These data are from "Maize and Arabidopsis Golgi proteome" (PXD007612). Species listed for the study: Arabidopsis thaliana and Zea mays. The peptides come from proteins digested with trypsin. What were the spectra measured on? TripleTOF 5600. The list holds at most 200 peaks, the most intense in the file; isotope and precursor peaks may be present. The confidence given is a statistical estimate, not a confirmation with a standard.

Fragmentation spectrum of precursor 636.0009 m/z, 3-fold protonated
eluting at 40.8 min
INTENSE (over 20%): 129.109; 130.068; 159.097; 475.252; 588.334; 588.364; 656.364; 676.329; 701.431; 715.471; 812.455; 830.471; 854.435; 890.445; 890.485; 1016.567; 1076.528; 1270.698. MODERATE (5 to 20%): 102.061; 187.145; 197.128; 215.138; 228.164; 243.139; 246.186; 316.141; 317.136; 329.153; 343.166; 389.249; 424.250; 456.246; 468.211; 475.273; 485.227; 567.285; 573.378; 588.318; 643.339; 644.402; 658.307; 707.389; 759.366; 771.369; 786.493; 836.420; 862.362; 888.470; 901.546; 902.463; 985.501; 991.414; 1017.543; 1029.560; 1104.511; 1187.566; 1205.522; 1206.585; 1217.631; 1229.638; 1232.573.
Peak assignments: a2 187.145, b2-H2O 197.128, b2 215.138, internal EL 243.139, y2 246.186, internal LND 343.166, internal LLND 456.246, y4 475.252, y5 588.334, b6-H2O 656.364, y11-H2O++ 658.307, y6 701.431, b12-H2O++ 707.389, y7-H2O 812.455, y7 830.471, b8 890.445, y8 1016.567, b9 1076.528, b10-H2O 1187.566, b10 1205.522, y10 1232.573
Proposed peptide: TIKETTSEWELLNDVK [very strong, 99%]
Mass error: +4.1 ppm; Intensity explained: 47%; Measured neutral mass: 1904.981 Da